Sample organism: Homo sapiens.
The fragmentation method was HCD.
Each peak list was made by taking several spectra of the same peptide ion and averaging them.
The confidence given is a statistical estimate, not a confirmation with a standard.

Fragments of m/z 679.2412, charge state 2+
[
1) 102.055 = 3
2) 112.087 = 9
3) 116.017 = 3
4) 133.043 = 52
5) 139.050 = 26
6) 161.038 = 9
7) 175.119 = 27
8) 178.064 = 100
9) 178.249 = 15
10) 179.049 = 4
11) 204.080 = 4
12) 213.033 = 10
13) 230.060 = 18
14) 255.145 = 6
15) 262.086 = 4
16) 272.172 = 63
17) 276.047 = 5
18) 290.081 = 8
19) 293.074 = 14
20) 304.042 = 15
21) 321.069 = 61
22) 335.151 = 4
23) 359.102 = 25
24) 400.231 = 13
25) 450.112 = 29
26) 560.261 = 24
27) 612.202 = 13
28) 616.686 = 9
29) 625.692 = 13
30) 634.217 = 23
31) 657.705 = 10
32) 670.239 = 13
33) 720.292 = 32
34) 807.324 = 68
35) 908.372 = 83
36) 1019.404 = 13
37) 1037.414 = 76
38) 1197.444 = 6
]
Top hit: C[Carbamidomethyl]C[Carbamidomethyl]ETSC[Carbamidomethyl]C[Carbamidomethyl]QPR - 0.99
Mods: carbamidomethylation on C1, carbamidomethylation on C2, carbamidomethylation on C6 and carbamidomethylation on C7; Molecular formula: C48H80N18O20S4; Theoretical neutral mass: 1356.4679 Da; Share of listed intensity explained: 66%; Species: Homo sapiens
Ion assignments: 102.055 imm E, 112.087 imm R-NH3, 133.043 a_1, 175.119 y_1, 255.145 y_2-NH3, 262.086 int(C[Carbamidomethyl]E-CO), 272.172 y_2, 290.081 int(C[Carbamidomethyl]E), 293.074 a_2, 321.069 b_2, 400.231 y_3, 450.112 b_3, 560.261 y_4, 670.239 p-H2O++, 720.292 y_5, 807.324 y_6, 908.372 y_7, 1019.404 y_8-H2O, 1037.414 y_8, 1197.444 y_9